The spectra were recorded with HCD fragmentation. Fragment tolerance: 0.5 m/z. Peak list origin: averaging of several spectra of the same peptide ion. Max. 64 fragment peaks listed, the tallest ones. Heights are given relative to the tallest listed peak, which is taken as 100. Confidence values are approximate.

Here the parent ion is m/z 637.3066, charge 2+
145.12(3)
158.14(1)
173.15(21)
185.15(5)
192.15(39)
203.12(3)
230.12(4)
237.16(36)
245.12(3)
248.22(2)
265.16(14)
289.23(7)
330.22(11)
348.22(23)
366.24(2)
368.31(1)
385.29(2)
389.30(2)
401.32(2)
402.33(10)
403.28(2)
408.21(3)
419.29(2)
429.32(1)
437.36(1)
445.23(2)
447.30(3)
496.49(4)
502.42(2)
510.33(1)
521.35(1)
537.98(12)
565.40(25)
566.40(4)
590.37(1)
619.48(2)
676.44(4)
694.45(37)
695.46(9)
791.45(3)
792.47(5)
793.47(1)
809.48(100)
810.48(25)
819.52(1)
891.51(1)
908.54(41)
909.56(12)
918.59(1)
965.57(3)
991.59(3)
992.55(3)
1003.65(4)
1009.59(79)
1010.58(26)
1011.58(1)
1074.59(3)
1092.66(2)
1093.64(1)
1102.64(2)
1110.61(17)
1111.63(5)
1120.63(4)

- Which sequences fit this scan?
  YTTVDEYLNR
P(correct): 99%
Competing matches: nothing close

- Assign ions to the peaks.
  289.23 is y2+ | 402.33 is y3+ | 565.40 is y4+ | 694.45 is y5+ | 809.48 is y6+ | 908.54 is y7+ | 1009.59 is y8+ | 1110.61 is y9+ | 265.16 is b2+ | 366.24 is b3+ | 385.29 is y3-NH3+ | 676.44 is y5-H2O+ | 791.45 is y6-H2O+ | 792.47 is y6-NH3+ | 991.59 is y8-H2O+ | 992.55 is y8-NH3+ | 348.22 is b3-H2O+ | 447.30 is b4-H2O+ | 237.16 is a2+ | 403.28 is y3+ isotope | 566.40 is y4+ isotope | 695.46 is y5+ isotope | 793.47 is y6-NH3+ isotope | 810.48 is y6+ isotope | 909.56 is y7+ isotope | 1010.58 is y8+ isotope | 1111.63 is y9+ isotope

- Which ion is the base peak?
  The annotation at m/z 809.48 is y6+, which stands for the last 6 residues (DEYLNR), charge 1+.

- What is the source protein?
  Isoflavone reductase homolog IRL (IRL, P52580), residues 298 to 307.

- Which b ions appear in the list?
  b2 and b3.